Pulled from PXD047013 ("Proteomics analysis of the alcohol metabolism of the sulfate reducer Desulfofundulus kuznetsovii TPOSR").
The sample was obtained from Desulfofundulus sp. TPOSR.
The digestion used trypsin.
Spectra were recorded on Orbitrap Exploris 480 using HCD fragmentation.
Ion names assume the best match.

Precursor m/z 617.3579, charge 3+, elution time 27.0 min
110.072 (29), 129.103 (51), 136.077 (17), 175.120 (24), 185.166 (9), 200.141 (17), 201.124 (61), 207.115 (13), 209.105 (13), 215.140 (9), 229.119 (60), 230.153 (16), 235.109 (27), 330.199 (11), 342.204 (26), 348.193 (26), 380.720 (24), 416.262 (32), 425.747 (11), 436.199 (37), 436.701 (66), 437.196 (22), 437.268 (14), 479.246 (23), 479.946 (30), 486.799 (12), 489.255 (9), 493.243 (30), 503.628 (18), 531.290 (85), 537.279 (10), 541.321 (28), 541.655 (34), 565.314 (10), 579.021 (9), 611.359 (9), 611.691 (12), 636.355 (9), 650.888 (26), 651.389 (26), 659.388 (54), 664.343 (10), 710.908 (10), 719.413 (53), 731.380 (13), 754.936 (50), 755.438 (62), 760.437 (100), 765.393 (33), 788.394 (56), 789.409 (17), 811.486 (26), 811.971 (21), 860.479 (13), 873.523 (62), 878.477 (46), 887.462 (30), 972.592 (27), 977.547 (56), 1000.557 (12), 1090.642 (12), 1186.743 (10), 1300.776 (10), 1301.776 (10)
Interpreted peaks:
* 760.437 = y7
* 531.290 = y5
* 755.438 = y14 2+ 13C
* 873.523 = y8
* 201.124 = a2
* 229.119 = b2
* 977.547 = b9
* 659.388 = y6
* 719.413 = y13 2+
* 754.936 = y14 2+
* 878.477 = b8
* 541.655 = y15 3+ 13C
* 765.393 = b7
* 416.262 = y4
* 110.072 = immonium H
* 541.321 = y15 3+
* 972.592 = y9
* 651.389 = b12-H2O 2+
* 811.486 = y15 2+
* 342.204 = b3
* 650.888 = y12 2+
* 380.720 = y7 2+
* 175.120 = y1
* 503.628 = y14 3+
* 230.153 = int. TK
* 437.268 = y8 2+
* 209.105 = int. AH
* 860.479 = b8-H2O
* 1090.642 = b10
* 486.799 = y9 2+
* 611.691 = precursor-NH3 3+
* 330.199 = y6 2+
* 710.908 = y13-NH3 2+
* 1186.743 = y11
* 1301.776 = b12-H2O
* 664.343 = b6
* 1300.776 = y12
* 215.140 = int. TL
* 579.021 = y16 3+
* 636.355 = a6
* 611.359 = precursor-H2O 3+
Likeliest peptide: DLLAHNTLVITKDAVAR - 0.99
PTMs: none | Chemical formula: C81H140N24O25 | Mass error: +5.3 ppm | Bond coverage: 14 of 16 | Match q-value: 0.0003 | Measured neutral mass: 1849.052 Da | Cleavage: one end was not made by the enzyme